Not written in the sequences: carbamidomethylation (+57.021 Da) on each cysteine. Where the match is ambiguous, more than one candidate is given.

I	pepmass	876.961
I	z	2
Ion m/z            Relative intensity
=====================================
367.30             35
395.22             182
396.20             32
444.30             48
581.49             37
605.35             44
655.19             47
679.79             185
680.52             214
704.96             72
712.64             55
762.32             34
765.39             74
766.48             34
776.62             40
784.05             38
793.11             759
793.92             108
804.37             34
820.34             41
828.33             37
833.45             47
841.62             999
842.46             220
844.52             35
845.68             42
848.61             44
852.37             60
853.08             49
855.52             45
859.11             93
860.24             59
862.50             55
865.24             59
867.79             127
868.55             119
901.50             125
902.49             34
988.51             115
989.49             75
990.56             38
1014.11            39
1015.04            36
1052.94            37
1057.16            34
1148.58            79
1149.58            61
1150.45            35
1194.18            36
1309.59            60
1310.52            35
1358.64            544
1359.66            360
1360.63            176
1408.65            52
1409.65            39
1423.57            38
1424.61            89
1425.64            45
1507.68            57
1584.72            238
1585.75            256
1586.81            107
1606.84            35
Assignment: APPEPLCSGASLEVVVK
Reliability: 99%
Runners-up: none
Modifications: only the fixed ones
Theoretical neutral mass: 1751.9128 Da
Intensity explained: 68%
Cleavages seen: 11 of 16
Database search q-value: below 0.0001
Measured neutral mass: 1751.907 Da
Order not shown by the fragments: P3-E4, P5-L6, A10-E13
What each peak is:
367.30 → a4
395.22 → b4
396.20 → b4 iso1
444.30 → y4
605.35 → b6
679.79 → y13^2+
765.39 → b7
766.48 → b7 iso1
793.11 → y15^2+
841.62 → y16^2+
844.52 → y8
852.37 → b8
867.79 → p-H2O^2+
901.50 → y9
902.49 → y9 iso1
988.51 → y10
989.49 → y10 iso1
1148.58 → y11
1149.58 → y11 iso1
1309.59 → b13
1310.52 → b13 iso1
1358.64 → y13
1359.66 → y13 iso1
1408.65 → b14
1409.65 → b14 iso1
1507.68 → b15
1584.72 → y15
1585.75 → y15 iso1
1606.84 → b16

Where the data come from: Species sampled: Magallana gigas. Sample details: material: gill mitochondria; extract: phosphoprotein-enriched mitochondrial proteins. Proteolysis: trypsin. The fragment scans are low resolution (about ±0.5 m/z).